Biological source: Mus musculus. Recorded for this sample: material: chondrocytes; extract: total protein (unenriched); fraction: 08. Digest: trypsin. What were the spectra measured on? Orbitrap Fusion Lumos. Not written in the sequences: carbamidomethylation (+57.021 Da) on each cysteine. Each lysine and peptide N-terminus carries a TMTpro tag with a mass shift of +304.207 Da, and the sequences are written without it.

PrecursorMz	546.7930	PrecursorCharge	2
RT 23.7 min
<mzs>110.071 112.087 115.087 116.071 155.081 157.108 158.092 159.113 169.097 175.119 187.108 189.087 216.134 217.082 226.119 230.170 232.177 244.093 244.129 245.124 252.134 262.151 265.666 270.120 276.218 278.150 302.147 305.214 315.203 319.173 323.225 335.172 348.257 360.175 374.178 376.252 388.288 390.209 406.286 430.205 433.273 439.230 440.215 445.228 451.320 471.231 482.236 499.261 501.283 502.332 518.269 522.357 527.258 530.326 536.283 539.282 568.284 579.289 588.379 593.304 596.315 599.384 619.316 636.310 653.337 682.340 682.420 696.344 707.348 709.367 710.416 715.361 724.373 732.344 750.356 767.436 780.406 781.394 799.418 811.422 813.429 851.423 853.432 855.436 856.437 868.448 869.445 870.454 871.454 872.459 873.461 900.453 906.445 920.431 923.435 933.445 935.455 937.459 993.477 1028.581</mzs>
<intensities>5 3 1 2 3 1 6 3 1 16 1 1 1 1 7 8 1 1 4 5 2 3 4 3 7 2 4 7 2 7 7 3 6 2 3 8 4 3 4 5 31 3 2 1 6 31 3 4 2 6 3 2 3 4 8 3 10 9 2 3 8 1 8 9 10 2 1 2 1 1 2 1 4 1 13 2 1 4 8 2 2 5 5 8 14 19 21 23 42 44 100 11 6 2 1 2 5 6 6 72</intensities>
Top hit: AGPPM[Oxidation]GSR, probability 0.90
Mods: oxidation on M5 | Formula: C39[13C]7H78N12[15N]2O14S | Calculated monoisotopic mass: 1091.5718 Da | Precursor error: -0.3 ppm | Backbone bonds with an ion: 6 of 7 | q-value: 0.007 | Residues whose order the peaks leave open: P4-M5
Peak identities: imm. R-NH3 at 112.09; y1-H2O at 157.11; y1-NH3 at 158.09; y1 at 175.12; y2-NH3 at 245.12; y2 at 262.15; y3-NH3 at 302.15; cleaved tag at 305.21; y3 at 319.17; a1 at 348.26; b1 at 376.25; b2 at 433.27; y5-CH4SO at 499.26; a3 at 502.33; b3 at 530.33; y6-CH4SO at 596.32; y7-CH4SO at 653.34; b5-CH4SO at 710.42; b6-CH4SO at 767.44; b6-H2O at 813.43; b7-H2O at 900.45